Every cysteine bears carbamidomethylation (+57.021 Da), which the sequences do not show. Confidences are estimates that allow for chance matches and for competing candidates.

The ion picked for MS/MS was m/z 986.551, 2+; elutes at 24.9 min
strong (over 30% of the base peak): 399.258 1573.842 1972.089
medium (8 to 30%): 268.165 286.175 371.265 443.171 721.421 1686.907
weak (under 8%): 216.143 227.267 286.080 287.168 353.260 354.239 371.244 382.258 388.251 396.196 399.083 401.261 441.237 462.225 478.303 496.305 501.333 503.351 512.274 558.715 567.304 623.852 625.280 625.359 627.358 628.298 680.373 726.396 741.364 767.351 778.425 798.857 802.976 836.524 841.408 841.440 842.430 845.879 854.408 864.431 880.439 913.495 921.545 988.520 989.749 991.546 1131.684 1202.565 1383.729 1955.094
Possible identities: {"LTAIPETDPLSLYGLQLK": "99%"}
Mods: none | Calculated mass: 1971.0928 Da | Species: Akkermansia muciniphila
Assigned peaks: 268.17: b3-H2O, 286.18: b3, 371.27: a4, 388.25: y3, 399.26: b4, 478.30: b5-H2O, 496.31: b5, 501.33: y4, 623.85: y11 2+, 625.36: b6, 721.42: y6, 726.40: b7, 778.43: y14-H2O 2+, 841.44: b8, 921.55: y8, 1131.68: y10, 1573.84: y14, 1686.91: y15, 1972.09: parent

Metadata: Species: Akkermansia muciniphila ATCC BAA-835. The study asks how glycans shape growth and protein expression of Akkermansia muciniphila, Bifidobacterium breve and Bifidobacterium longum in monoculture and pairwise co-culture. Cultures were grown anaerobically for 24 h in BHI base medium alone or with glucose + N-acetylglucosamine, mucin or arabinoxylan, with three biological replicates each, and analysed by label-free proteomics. Recorded for this sample: strain: ATCC BAA-835; treatment: monoculture; medium: BHI base medium; material: cell pellet; time: 24 h. Digestion of the proteins employed trypsin. Instrument: timsTOF Pro.